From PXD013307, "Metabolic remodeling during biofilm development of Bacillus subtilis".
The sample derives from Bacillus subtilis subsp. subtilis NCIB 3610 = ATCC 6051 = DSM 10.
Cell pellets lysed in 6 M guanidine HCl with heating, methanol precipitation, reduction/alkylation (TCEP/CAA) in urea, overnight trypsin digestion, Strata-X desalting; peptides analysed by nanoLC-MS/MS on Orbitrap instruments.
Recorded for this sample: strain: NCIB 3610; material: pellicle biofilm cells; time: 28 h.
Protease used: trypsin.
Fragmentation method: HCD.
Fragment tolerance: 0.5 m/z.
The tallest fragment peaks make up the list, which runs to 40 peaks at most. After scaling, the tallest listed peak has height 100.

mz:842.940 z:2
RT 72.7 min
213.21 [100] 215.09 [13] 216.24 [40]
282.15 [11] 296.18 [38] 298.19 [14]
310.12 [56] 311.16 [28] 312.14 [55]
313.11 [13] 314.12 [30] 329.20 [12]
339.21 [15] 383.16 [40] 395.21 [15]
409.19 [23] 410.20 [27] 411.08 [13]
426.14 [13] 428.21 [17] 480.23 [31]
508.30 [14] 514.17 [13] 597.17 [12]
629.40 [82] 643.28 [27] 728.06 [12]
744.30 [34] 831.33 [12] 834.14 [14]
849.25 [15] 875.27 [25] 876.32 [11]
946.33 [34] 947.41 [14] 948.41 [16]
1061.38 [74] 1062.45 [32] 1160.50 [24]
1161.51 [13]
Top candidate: VLTNPVDAMTYAVYK (prob. 99%)
PTMs: none
Chemical formula: C77H121N17O23S
Monoisotopic mass: 1683.8542 Da
From protein: Malate dehydrogenase (mdh, P49814)
Position in protein: 122-136
Protein's organism: Bacillus subtilis
Measured neutral mass: 1683.865 Da
Termini: one end was not made by the enzyme
Ions assigned:
b2 213.21
b3-H2O 296.18
y2 310.12
b3 314.12
y3 409.19
b4-H2O 410.20
b4 428.21
y4 480.23
b5-NH3 508.30
y11(2+) 629.40
y5 643.28
y6 744.30
precursor-H2O(2+) 834.14
y7 875.27
y7 iso1 876.32
y8 946.33
y8 iso1 947.41
y9 1061.38
y9 iso1 1062.45
y10 1160.50
y10 iso1 1161.51